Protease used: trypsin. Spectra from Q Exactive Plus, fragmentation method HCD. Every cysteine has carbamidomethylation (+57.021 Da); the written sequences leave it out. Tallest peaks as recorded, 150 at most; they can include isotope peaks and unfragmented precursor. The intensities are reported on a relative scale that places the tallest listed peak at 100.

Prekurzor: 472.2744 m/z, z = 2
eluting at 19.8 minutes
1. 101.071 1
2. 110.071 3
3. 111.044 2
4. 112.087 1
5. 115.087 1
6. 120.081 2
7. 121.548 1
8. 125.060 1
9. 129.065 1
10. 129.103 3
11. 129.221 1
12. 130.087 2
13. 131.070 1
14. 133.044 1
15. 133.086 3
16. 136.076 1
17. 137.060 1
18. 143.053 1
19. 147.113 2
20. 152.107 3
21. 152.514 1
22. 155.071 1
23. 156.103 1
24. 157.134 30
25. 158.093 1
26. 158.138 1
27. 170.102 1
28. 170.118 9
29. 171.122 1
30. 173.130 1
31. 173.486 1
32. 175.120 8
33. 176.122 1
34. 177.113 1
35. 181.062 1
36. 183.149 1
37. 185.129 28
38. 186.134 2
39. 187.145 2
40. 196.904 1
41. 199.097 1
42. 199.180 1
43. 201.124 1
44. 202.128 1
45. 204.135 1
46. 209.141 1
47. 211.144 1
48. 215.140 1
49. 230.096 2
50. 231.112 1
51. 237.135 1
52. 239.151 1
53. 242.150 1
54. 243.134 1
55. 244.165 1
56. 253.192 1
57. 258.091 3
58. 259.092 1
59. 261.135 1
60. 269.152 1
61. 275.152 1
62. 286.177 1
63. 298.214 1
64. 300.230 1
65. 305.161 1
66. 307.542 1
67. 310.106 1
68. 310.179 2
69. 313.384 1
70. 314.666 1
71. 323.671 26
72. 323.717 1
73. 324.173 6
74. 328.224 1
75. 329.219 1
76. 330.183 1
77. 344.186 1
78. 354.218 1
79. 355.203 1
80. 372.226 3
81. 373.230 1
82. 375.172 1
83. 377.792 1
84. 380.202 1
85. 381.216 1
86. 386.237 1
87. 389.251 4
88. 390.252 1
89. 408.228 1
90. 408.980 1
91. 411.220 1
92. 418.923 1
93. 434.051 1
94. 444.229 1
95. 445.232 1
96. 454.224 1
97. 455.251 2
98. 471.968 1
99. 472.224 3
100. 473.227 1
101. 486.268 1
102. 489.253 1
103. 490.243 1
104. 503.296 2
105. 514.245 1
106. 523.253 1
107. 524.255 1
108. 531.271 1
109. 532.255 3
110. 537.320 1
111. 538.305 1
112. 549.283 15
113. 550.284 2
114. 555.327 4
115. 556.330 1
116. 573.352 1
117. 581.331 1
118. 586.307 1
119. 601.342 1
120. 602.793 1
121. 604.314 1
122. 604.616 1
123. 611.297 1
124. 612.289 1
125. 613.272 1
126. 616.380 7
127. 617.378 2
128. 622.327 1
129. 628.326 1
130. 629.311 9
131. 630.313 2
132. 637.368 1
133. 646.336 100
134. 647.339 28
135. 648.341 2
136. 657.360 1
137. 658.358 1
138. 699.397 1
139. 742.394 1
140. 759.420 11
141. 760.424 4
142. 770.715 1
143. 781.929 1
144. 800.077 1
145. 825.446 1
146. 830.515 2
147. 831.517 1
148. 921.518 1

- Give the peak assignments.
  112.087 imm(R-NH3), 133.044 imm(C(cam)), 157.134 a2+, 158.093 y1-NH3+, 158.138 a2+ M+1, 175.120 y1+, 176.122 y1+ M+1, 183.149 internal-IP-CO, 185.129 b2+, 186.134 b2+ M+1, 211.144 internal-IP, 230.096 internal-PC-CO, 258.091 internal-PC, 259.092 internal-PC M+1, 298.214 b3+, 323.671 y4++, 324.173 y4++ M+1, 372.226 y2-NH3+, 373.230 y2-NH3+ M+1, 375.172 internal-CK(+86.04), 389.251 y2+, 390.252 y2+ M+1, 472.224 internal-PCK(+86.04), 473.227 internal-PCK(+86.04) M+1, 531.271 y3-H2O+, 532.255 y3-NH3+, 549.283 y3+, 550.284 y3+ M+1, 628.326 y4-H2O+, 629.311 y4-NH3+, 630.313 y4-NH3+ M+1, 646.336 y4+, 647.339 y4+ M+1, 648.341 y4+ M+2, 742.394 y5-NH3+, 759.420 y5+, 760.424 y5+ M+1

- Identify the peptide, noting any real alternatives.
  1. ALIPCK(+86.04)R | good, 90%

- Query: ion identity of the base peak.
  m/z 646.336 is identified as y4+, representing the last 4 residues (PCKR), charge 1+.

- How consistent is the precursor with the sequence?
  With a calculated m/z of 472.2733, the error comes to +2.3 ppm.

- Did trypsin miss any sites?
  No site was missed.

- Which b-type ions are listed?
  b2 and b3.